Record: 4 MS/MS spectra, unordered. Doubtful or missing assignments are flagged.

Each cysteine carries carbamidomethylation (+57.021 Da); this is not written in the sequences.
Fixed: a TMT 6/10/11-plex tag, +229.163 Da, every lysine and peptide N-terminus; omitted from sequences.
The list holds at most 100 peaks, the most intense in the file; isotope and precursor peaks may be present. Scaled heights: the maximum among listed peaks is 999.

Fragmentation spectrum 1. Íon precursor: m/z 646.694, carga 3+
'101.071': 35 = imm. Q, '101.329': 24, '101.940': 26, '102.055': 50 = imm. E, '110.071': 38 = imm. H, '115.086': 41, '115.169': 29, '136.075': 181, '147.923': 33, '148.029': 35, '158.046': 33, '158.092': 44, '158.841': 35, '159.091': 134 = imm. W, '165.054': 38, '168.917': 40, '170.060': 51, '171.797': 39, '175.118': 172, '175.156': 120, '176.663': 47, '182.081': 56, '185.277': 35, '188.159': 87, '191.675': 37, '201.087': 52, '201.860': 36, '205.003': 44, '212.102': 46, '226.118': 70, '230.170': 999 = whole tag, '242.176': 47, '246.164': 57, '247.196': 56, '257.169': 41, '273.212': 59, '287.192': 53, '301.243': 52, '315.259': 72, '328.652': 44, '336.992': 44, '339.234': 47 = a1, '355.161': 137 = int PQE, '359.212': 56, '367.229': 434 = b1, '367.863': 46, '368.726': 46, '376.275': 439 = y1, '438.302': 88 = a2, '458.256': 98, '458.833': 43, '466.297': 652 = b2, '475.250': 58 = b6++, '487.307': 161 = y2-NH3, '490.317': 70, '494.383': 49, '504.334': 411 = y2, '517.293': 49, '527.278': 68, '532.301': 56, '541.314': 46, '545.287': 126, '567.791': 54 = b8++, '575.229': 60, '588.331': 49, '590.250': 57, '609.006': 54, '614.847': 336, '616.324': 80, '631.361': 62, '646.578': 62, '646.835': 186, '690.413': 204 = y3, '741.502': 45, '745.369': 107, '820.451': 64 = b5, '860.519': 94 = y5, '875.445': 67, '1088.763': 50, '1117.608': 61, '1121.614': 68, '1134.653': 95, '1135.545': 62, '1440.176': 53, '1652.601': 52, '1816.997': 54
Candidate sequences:
  HVPQEEQGLWQK selected as M+1 (confidence 99%)
Elemental formula: C82[13C]8H139N21[15N]2O24
Explained intensity: 48%
Protein: FRAS1-related extracellular matrix protein 2 (Frem2, Q6NVD0)
Protein positions: 609-620
Protein's organism: Mus musculus
Measured neutral mass: 1937.060 Da (M+1 peak)

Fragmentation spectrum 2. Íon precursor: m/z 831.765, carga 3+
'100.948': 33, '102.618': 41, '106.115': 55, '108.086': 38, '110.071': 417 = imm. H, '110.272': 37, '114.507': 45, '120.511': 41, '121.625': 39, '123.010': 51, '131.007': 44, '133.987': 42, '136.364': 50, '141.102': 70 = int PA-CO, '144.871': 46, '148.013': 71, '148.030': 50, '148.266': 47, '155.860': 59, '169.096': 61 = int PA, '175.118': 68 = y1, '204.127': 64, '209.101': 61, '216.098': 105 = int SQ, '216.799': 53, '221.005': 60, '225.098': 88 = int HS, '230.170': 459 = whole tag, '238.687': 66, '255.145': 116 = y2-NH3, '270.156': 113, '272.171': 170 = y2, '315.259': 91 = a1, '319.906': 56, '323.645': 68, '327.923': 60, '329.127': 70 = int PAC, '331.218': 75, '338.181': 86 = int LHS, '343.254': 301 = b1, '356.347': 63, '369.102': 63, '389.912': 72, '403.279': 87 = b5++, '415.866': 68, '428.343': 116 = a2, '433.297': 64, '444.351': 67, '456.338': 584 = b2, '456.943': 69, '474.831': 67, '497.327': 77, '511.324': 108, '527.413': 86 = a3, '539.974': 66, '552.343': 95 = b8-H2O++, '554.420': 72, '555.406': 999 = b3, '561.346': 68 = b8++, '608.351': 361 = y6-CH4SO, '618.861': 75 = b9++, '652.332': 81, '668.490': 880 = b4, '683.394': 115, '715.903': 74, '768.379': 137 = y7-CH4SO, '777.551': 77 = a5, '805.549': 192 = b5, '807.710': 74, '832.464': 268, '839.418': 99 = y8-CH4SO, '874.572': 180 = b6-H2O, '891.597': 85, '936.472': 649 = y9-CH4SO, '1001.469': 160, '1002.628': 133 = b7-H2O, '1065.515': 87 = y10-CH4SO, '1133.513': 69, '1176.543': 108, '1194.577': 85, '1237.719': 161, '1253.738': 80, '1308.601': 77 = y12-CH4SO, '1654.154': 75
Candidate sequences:
  LLVLHSQTDQEPACPVGM(ox)PR (confidence 45%)
  LLVLHSQTDQEP(ox)ACPVGMPR (confidence 20%)
  LLVLHSQTDQEPACP(ox)VGMPR (confidence 20%)
Protein: Collagen alpha-4(IV) chain (Col4a4, Q9QZR9)
Protein positions: 1459-1478
Protein's organism: Mus musculus
Measured neutral mass: 2492.273 Da

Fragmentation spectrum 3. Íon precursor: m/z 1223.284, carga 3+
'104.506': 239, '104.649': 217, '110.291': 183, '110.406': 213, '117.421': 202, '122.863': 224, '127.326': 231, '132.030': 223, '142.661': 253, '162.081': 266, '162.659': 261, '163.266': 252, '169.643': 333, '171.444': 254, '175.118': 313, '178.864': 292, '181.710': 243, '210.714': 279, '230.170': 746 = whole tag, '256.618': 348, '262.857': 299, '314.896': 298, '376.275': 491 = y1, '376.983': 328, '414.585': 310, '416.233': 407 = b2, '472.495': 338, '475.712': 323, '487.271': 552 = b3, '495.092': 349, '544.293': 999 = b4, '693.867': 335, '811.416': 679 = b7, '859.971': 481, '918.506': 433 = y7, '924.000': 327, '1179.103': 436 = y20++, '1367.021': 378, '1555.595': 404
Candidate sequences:
  GEAGPP(ox)GPAGFAGP(ox)P(ox)GADGQP(ox)GAKGEP(ox)GDTGVK (confidence 30%)
  GEAGPP(ox)GP(ox)AGFAGPP(ox)GADGQP(ox)GAKGEP(ox)GDTGVK (confidence 5%)
Measured neutral mass: 3666.830 Da

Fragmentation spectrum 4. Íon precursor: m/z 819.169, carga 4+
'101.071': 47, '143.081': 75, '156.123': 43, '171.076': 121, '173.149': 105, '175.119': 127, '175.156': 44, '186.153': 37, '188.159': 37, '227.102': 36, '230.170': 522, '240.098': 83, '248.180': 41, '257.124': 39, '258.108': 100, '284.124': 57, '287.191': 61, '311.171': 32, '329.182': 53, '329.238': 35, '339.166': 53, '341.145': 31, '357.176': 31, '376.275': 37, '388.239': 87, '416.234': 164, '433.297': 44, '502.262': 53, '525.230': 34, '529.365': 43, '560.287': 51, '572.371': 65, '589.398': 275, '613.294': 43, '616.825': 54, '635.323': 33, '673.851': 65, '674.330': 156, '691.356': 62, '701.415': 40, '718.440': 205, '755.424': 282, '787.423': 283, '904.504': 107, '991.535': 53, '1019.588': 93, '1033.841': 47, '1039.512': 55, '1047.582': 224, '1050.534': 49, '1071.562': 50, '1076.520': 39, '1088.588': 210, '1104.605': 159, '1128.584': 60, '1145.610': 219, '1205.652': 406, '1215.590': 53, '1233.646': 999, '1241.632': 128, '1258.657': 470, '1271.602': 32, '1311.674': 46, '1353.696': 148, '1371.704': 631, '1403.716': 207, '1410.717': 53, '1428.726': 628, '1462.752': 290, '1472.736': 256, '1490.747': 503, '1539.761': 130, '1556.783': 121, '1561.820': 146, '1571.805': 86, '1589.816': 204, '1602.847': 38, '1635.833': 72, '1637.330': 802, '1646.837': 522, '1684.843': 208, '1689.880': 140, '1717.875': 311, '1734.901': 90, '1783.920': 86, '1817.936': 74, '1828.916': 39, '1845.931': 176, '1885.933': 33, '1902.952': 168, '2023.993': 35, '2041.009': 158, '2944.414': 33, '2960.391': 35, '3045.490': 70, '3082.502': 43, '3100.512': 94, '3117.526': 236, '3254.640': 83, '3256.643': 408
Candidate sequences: none found
Measured neutral mass: 3272.647 Da

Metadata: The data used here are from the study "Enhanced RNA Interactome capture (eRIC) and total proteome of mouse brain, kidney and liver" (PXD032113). Sample: Mus musculus. The proteins were cleaved with trypsin. The experiment used Orbitrap Fusion Lumos as its mass spectrometer.